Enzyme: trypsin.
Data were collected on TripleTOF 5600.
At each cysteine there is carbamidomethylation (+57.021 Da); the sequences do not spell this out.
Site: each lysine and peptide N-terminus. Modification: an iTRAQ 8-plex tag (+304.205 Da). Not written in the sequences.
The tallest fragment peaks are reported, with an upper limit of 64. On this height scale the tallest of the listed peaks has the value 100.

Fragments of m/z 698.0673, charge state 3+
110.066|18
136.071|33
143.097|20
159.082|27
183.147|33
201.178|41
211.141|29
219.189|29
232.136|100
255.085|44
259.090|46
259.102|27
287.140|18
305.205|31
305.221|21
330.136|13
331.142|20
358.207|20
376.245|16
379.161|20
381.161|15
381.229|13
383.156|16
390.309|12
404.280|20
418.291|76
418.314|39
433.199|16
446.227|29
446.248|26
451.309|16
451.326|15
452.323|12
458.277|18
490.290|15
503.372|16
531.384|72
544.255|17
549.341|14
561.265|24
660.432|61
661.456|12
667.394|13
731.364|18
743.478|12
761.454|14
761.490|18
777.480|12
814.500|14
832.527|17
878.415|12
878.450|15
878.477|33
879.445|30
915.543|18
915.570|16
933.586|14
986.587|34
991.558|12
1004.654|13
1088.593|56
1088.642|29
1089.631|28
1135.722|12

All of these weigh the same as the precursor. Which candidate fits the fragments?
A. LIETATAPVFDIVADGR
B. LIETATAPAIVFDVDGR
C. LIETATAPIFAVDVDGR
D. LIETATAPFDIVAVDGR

Which one? C, LIETATAPIFAVDVDGR.

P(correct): 99%
Identified fragments:
m/z 232.136: y2
m/z 418.291: b1
m/z 531.384: b2
m/z 660.432: b3
m/z 1088.593: y10
m/z 986.587: b7-18
m/z 446.227: y4
m/z 561.265: y5
m/z 731.364: y7
m/z 915.543: b6-18
m/z 878.450: y8
m/z 814.500: b5-18
m/z 330.136: y3-17
m/z 390.309: a1